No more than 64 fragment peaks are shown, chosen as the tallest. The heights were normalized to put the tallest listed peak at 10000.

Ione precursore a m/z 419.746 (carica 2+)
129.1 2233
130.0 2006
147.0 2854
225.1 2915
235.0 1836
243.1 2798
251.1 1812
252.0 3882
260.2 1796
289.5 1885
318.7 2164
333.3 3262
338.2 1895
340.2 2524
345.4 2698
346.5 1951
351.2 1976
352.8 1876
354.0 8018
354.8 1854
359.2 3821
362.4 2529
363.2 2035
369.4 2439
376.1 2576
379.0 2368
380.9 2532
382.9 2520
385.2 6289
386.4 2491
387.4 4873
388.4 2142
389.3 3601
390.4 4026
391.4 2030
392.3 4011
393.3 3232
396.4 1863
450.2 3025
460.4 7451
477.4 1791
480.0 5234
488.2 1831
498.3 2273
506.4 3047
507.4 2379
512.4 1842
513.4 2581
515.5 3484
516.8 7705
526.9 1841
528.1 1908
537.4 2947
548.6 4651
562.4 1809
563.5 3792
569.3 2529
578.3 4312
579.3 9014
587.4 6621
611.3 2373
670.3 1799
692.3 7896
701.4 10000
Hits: {"HNVEVLK": "99%"}
PTMs: none
Chemical formula: C37H63N11O11
Backbone bonds with an ion: 6 of 6
Precursor neutral mass: 837.477 Da
Stretches of unproven order: none
Peak annotations: {"y1-H2O": 129.1, "y1": 147.0, "b2-NH3": 235.0, "b2": 252.0, "y2": 260.2, "b3 or y6^2": 351.2, "y3": 359.2, "y4": 488.2, "b5": 579.3, "y5": 587.4, "b6": 692.3, "y6": 701.4}

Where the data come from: Sample details: organism: Lotmaria passim; material: extracellular polymeric substances with extracellular vesicles from promastigotes; time: late-log phase; extract: 100,000 x g ultracentrifugation pellet, in-gel trypsin digest. Proteins were cut into peptides with trypsin. The instrument in this experiment was LTQ Orbitrap Velos; ions were fragmented by CID. Expect fragment mass errors of up to 0.5 m/z.